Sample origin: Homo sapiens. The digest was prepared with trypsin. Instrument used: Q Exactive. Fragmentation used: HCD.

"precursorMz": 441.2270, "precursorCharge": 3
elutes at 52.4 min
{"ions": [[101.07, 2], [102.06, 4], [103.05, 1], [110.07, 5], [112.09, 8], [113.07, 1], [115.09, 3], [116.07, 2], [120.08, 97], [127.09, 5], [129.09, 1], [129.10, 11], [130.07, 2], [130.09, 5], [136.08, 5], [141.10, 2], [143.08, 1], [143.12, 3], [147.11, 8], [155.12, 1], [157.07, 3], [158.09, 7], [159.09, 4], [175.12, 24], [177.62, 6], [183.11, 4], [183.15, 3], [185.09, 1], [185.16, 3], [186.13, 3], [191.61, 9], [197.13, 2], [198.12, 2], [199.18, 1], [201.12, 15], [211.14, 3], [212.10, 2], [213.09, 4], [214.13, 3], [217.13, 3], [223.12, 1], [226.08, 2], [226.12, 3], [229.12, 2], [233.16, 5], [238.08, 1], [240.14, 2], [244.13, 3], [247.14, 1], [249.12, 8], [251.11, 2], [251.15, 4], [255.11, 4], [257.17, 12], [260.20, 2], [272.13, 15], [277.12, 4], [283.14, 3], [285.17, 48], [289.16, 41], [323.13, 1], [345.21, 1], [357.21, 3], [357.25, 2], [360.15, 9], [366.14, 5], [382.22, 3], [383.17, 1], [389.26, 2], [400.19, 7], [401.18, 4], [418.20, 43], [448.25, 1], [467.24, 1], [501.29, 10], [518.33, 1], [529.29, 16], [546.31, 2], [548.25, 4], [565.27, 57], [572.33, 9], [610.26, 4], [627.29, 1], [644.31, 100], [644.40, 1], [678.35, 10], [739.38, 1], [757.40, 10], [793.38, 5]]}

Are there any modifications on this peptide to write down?
Yes, the peptide is modified: carbamidomethylation on the N-terminus.

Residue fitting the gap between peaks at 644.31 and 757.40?
A residue mass of 113.08, that of leucine or isoleucine (L/I), matches the observed gap of 113.09.

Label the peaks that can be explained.
175.12 -> y1+ +R, 289.16 -> y2+ +N, 418.20 -> y3+ +E, 565.27 -> y4+ +F, 283.14 -> y4++, 678.35 -> y5+ +L, 793.38 -> y6+ +D, 214.13 -> b1+ +(cam)-R, 285.17 -> b2+ +A, 382.22 -> b3+ +P, 191.61 -> b3++, 529.29 -> b4+ +F, 644.31 -> b5+ +D, 757.40 -> b6+ +L, 158.09 -> y1-NH3+, 272.13 -> y2-NH3+, 400.19 -> y3-H2O+, 401.18 -> y3-NH3+, 548.25 -> y4-NH3+, 627.29 -> b5-NH3+, 739.38 -> b6-H2O+, 186.13 -> a1+, 257.17 -> a2+, 501.29 -> a4+, 201.12 -> internal-DL-CO, 229.12 -> internal-DL, 249.12 -> internal-FE-CO, 277.12 -> internal-FE, 360.15 -> internal-PFD, 102.06 -> imm E, 112.09 -> imm R-NH3, 120.08 -> imm F

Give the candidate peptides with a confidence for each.
(cam)-RAPFDLFENR
Certainty: fairly high, 85%

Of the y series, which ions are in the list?
y1, y2, y3, y4, y5 and y6.